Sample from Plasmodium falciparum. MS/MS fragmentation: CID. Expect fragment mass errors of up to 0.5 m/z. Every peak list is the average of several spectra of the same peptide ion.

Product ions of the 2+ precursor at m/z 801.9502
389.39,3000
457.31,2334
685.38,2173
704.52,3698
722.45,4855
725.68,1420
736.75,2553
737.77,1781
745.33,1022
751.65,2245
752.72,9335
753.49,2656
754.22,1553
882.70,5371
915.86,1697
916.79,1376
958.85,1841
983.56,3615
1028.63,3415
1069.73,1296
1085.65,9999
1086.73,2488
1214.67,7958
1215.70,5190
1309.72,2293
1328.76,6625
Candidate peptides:
1) FKIEGFPTLLYFK 99%
Modifications: none; Elemental formula: C82H119N15O18; Monoisotopic mass: 1601.8858 Da; Matched intensity: 49%; Backbone bonds with an ion: 6 of 12
Ion assignments:
* 389.39 = b(3)
* 457.31 = y(3)
* 704.52 = b(6)-H2O
* 722.45 = b(6)
* 1028.63 = y(8)
* 1085.65 = y(9)
* 1086.73 = y(9) 13C
* 1214.67 = y(10)
* 1215.70 = y(10) 13C
* 1309.72 = b(11)